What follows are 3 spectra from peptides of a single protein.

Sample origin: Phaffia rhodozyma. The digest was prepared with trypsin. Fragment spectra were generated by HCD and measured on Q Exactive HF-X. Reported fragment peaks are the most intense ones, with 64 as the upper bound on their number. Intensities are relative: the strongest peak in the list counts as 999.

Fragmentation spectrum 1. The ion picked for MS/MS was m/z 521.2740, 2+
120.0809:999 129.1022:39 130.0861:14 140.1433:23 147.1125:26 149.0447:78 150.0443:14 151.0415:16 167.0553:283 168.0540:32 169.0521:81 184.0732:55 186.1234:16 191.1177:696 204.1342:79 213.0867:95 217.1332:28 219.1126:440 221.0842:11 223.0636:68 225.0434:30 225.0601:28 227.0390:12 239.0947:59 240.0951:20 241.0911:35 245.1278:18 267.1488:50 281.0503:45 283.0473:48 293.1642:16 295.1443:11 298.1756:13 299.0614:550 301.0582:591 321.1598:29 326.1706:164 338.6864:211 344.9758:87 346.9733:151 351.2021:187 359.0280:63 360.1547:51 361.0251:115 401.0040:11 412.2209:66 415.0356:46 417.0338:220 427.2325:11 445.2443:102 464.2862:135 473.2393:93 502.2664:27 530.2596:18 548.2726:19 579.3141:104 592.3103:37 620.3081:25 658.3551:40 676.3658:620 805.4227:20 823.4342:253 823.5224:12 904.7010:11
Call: AFFPDLFGK (prob. 99%)
Annotated peaks: y1 +K (147.1125) | y2 +G (204.1342) | y3 +F (351.2021) | y4 +L (464.2862) | y5 +D (579.3141) | y6 +P (676.3658) | y6 2+ (338.6864) | y7 +F (823.4342) | y7 2+ (412.2209) | b2 +AF (219.1126) | y1-H2O (129.1022) | y1-NH3 (130.0861) | y2-H2O (186.1234) | y6-H2O (658.3551) | y7-H2O (805.4227) | a2 (191.1177) | internal PD (213.0867) | internal FP-CO (217.1332) | internal FP (245.1278) | internal FF-CO (267.1488) | internal FF (295.1443) | internal PDL (326.1706) | internal FPD (360.1547) | internal FPDL (473.2393) | internal PDLFG (530.2596) | Imm-F (120.0809)

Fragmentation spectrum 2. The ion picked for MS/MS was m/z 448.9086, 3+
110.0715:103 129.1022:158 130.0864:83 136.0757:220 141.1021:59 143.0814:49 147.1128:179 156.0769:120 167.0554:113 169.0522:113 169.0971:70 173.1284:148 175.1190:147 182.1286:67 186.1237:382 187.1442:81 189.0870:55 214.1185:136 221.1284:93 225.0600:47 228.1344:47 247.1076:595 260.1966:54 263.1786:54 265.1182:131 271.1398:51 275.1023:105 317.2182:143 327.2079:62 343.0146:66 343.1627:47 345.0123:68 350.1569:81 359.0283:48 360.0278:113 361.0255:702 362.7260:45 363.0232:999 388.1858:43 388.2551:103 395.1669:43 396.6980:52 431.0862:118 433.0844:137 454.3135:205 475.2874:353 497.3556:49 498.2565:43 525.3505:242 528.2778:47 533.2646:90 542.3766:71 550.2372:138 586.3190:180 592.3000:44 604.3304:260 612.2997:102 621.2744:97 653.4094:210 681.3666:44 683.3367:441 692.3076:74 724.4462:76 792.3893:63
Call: RILAAQAAAEGHH (prob. 99%)
Annotated peaks: y1 +H (156.0769) | y3 +GH (350.1569) | y5 +AE (550.2372) | y6 +A (621.2744) | y7 +A (692.3076) | b4 (454.3135) | b5 +A (525.3505) | b5 2+ (263.1786) | b6 +Q (653.4094) | b6 2+ (327.2079) | b7 +A (724.4462) | b7 2+ (362.7260) | b12-H2O 2+ (586.3190) | a5 (497.3556) | Imm-H (110.0715)

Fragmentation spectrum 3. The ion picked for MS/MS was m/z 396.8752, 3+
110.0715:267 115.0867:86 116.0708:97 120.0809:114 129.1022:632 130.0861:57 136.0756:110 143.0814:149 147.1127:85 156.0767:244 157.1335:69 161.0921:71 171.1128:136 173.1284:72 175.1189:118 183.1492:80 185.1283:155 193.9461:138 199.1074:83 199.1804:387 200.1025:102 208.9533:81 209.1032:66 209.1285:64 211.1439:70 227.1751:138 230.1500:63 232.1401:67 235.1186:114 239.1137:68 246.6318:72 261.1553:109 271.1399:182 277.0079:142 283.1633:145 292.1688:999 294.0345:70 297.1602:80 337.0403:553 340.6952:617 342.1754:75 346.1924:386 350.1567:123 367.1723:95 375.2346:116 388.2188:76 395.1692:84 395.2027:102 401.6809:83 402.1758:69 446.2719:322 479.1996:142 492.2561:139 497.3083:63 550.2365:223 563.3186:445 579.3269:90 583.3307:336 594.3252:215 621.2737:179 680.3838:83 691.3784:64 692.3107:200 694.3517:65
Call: ILAAQAAAEGHH (prob. 99%)
Annotated peaks: y1 +H (156.0767) | y3 +GH (350.1567) | y4 +E (479.1996) | y5 +A (550.2365) | y6 +A (621.2737) | y7 +A (692.3107) | b2 +IL (227.1751) | b5 +AAQ (497.3083) | y8-H2O 2+ (401.6809) | y8-NH3 2+ (402.1758) | a2 (199.1804) | Imm-H (110.0715)

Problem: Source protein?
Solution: ATPase, F0 complex, subunit J (A0A0F7SMS7).

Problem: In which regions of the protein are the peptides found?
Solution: AFFPDLFGK (7-15), RILAAQAAAEGHH (64-76), ILAAQAAAEGHH (65-76).

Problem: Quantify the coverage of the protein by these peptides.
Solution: 22/76 residues (29%).